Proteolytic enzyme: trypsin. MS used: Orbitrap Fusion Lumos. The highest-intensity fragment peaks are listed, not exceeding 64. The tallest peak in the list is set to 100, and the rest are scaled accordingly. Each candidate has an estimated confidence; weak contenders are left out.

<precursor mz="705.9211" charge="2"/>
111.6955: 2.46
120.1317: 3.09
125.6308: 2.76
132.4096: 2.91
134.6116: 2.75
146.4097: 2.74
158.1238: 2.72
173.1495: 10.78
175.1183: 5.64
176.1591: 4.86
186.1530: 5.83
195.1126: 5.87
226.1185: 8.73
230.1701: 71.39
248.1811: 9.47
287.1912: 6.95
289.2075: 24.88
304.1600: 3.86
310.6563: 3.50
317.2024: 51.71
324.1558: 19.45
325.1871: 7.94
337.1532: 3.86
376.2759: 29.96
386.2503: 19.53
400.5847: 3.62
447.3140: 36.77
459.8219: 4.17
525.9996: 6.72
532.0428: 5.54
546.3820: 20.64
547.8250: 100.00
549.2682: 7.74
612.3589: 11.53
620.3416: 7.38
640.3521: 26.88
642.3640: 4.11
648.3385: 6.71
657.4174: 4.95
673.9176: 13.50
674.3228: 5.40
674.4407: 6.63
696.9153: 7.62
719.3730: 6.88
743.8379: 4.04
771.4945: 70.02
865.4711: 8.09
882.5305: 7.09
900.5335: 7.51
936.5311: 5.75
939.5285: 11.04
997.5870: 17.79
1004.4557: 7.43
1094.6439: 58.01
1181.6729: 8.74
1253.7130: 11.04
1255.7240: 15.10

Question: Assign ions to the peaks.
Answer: 547.8250 (y8++); 230.1701 (whole tag); 771.4945 (y5); 1094.6439 (y8); 317.2024 (b1); 447.3140 (y2); 376.2759 (y1); 640.3521 (b4); 289.2075 (a1); 546.3820 (y3); 386.2503 (y5++); 324.1558 (int. PPE); 997.5870 (y7); 612.3589 (a4); 226.1185 (int. PQ); 865.4711 (b6); 325.1871 (int. PQV); 549.2682 (int. PPEPQ); 696.9153 (prec-H2O++); 900.5335 (y6); 882.5305 (y6-H2O); 648.3385 (int. PPEPQV); 674.4407 (y4); 195.1126 (int. PP); 657.4174 (y4-NH3)

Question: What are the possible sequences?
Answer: [+229.1629]-SPPEPQVAK[+229.1629], confident

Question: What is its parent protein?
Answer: NADH-cytochrome b5 reductase (CYB5R1, A0A8C0M4J8), residues 169 to 177.

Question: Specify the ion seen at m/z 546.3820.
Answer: The peak at m/z 546.3820 comes from y3, that is, the last 3 residues (VAK), charge 1+.